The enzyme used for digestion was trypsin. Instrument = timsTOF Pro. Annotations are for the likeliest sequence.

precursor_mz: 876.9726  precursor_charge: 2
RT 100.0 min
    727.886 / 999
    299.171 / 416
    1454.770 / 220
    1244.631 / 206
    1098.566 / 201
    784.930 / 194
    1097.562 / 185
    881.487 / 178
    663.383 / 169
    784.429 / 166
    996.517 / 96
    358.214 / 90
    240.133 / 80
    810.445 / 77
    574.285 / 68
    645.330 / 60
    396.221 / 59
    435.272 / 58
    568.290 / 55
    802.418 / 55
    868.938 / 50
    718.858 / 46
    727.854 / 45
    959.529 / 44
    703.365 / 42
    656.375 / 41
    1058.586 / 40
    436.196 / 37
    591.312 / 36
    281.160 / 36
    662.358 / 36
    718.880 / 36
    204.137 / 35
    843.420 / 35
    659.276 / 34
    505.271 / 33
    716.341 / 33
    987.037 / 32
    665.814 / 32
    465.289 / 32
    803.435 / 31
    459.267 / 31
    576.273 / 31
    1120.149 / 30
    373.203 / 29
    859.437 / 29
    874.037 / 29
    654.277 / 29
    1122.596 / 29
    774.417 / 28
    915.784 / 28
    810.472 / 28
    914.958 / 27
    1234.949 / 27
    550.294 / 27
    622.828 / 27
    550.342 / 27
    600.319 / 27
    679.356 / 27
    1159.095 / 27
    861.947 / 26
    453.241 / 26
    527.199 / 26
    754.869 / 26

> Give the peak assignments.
[(281.160, "b3-H2O"), (299.171, "b3"), (358.214, "int PIF"), (396.221, "b4"), (435.272, "y3"), (550.294, "y4"), (574.285, "int PIFTD"), (622.828, "y10(2+)"), (656.375, "b6"), (663.383, "y5"), (679.356, "y11(2+)"), (718.880, "y12-H2O(2+)"), (727.886, "y12(2+)"), (784.429, "y13(2+)"), (784.930, "y13(2+) M+1"), (810.445, "y6"), (881.487, "y7"), (996.517, "y8"), (1097.562, "y9"), (1098.566, "y9 M+1"), (1244.631, "y10"), (1454.770, "y12")]

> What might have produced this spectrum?
NAIPIFTDAFLDLFR
Confidence in the match: very strong

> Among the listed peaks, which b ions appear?
b3, b4 and b6.

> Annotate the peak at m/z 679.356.
m/z 679.356 represents y11(2+), namely the last 11 residues (IFTDAFLDLFR), charge 2+.

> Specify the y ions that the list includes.
y3, y4, y5, y6, y7, y8, y9, y10, y11, y12 and y13.